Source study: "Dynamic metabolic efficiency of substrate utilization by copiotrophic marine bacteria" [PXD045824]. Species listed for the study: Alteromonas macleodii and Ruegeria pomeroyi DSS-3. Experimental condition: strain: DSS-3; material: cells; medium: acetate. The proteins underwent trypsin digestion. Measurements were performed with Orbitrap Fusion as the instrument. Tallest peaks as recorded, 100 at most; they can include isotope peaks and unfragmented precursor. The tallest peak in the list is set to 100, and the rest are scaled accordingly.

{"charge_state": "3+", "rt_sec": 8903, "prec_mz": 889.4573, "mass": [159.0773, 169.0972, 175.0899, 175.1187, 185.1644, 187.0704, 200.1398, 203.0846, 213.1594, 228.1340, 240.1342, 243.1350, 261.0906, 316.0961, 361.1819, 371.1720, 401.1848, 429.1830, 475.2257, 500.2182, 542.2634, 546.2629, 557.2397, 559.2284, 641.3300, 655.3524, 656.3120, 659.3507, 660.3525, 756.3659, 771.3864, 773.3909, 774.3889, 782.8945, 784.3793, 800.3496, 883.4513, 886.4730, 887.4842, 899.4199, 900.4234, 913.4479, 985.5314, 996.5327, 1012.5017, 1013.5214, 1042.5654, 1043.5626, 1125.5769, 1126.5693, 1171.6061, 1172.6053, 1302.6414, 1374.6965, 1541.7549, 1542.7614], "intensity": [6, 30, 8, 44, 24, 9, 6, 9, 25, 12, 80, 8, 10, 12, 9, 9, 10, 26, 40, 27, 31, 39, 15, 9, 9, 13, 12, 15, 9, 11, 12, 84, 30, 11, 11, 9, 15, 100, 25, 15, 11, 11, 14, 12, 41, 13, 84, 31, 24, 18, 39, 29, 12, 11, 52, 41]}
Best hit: VLEEPCDILIPAAMEGVINLANADR
Confidence: almost certain
Chemical formula: C115H192N30O38S2; Calculated mass: 2665.3455 Da; Share of listed intensity explained: 90%; Source protein: Glutamate dehydrogenase (SPO1743, Q5LSM4); Location: 297-321; Order not fixed by the main ion series: V1-L2, E3-I8, P11-A13, A23-D24
Peaks accounted for: 886.47: y8+ | 773.39: y7+ | 1042.57: y10+ | 240.13: internal PAA | 1541.75: y15+ | 175.12: y1+ | 1012.50: b9+ | 1542.76: y15+ 13C | 475.23: y4+ | 1171.61: y11+ | 546.26: y5+ | 542.26: internal PCDIL | 1043.56: y10+ 13C | 774.39: y7+ 13C | 169.10: internal PA | 1172.61: y11+ 13C | 500.22: internal PAAME | 429.18: internal PCDI | 887.48: y8+ 13C | 213.16: b2+ | 185.16: a2+ | 1125.58: b10+ | 899.42: b8+ | 659.35: y6+ | 557.24: internal PAAMEG | 883.45: precursor-H2O+++ | 985.53: y9+ | 655.35: internal PCDILI | 316.10: internal PCD | 228.13: internal IN | 1302.64: y12+ | 771.39: y15++ | 756.37: y7-NH3+ | 900.42: b8+ 13C | 261.09: internal ME | 203.08: internal AM | 371.17: internal PAAM | 641.33: y6-H2O+ | 187.07: internal EG | 361.18: y3+ | 660.35: y6+ 13C | 243.14: internal LE | 175.09: internal AM-CO | 200.14: internal IN-CO | 159.08: internal EG-CO